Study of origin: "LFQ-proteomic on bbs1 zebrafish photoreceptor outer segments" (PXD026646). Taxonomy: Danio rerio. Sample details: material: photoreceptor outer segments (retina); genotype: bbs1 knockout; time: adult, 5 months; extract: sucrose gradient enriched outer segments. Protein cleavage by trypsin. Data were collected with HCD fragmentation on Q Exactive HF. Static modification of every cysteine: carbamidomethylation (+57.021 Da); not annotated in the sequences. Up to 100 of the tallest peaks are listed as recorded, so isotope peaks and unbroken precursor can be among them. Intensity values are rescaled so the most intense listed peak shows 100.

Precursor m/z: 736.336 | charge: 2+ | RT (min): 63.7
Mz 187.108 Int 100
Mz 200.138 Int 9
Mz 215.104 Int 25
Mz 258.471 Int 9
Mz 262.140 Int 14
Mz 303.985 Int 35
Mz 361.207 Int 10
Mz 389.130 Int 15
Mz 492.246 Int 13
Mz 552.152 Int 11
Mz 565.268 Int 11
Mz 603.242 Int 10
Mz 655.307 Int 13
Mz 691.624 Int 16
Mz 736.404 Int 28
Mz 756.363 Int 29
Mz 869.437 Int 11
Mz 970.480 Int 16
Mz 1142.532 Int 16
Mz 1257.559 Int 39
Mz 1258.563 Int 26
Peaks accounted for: 262.14 is y2; 361.21 is y3; 492.25 is y4; 655.31 is y5; 756.36 is y6; 869.44 is y7; 970.48 is y8; 1142.53 is y10; 1257.56 is y11; 215.10 is b2; 187.11 is a2; 389.13 is DGDT internal; 1258.56 is y11 13C
Hits: {"DVDGDTITYMVDK": "high"}
Modifications: none
Monoisotopic mass: 1470.6548 Da
Backbone bonds with an ion: 9 of 12
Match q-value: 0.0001
Order taken from the database: D1-V2, G4-D5, D12-K13